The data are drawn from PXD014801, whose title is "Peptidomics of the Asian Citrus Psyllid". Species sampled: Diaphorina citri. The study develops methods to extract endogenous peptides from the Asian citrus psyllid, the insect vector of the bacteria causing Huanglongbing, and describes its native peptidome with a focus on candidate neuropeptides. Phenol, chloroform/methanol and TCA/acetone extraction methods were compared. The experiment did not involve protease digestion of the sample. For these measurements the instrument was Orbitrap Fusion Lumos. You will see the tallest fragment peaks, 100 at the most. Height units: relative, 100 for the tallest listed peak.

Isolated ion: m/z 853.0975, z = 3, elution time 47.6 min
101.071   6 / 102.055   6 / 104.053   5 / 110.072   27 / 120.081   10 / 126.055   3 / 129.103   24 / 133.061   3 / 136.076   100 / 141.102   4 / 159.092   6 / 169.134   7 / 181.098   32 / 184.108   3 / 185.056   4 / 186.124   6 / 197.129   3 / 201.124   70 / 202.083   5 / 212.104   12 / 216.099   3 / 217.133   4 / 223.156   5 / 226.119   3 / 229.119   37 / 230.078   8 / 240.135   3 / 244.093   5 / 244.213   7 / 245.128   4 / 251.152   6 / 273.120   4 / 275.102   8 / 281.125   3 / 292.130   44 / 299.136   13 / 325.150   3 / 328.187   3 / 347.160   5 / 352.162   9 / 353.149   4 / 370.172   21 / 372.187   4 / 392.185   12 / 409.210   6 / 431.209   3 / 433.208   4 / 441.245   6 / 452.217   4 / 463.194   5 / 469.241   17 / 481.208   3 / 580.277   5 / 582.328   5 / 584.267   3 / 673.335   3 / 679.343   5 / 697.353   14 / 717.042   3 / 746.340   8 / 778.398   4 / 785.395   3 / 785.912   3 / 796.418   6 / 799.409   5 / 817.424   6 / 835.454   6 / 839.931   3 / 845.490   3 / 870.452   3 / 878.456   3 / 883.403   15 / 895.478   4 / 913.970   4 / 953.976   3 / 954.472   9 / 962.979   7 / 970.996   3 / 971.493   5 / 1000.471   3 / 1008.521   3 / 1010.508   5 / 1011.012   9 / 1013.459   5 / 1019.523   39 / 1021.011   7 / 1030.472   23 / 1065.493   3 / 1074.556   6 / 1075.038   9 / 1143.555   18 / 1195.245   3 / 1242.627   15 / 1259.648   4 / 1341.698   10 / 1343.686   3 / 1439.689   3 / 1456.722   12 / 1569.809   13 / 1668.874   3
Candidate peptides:
  DIYQPNSAVLDVVIFHRDDNNI - very strong, 99%
Molecular formula: C113H173N31O37
Monoisotopic mass: 2556.2609 Da
Mass error: +3.8 ppm
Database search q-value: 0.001
Organism: Diaphorina citri
Observed mass: 2556.271 Da
Order not shown by the fragments: D1-I2, R17-I22
Assignments: imm. Q = 101.071 | imm. H = 110.072 | imm. F = 120.081 | imm. Y = 136.076 | internal-PN-28 = 184.108 | a2 = 201.124 | internal-NS = 202.083 | internal-PN = 212.104 | internal-QP = 226.119 | b2 = 229.119 | internal-DN = 230.078 | internal-NSA = 273.120 | internal-PNS-18 = 281.125 | internal-YQ = 292.130 | internal-PNS = 299.136 | internal-VLD = 328.187 | internal-PNSA = 370.172 | internal-NSAV = 372.187 | b3 = 392.185 | internal-PNSAV = 469.241 | internal-PNSAVL = 582.328 | y6 = 746.340 | y15(2+) = 870.452 | y7 = 883.403 | y16(2+) = 913.970 | y17(2+) = 970.996 | y17(2+) iso1 = 971.493 | y18-18(2+) = 1010.508 | y18-17(2+) = 1011.012 | y18(2+) = 1019.523 | y8 = 1030.472 | y19-18(2+) = 1074.556 | y19-17(2+) = 1075.038 | y9 = 1143.555 | y10 = 1242.627 | y11 = 1341.698 | y12-17 = 1439.689 | y12 = 1456.722 | y13 = 1569.809 | y14 = 1668.874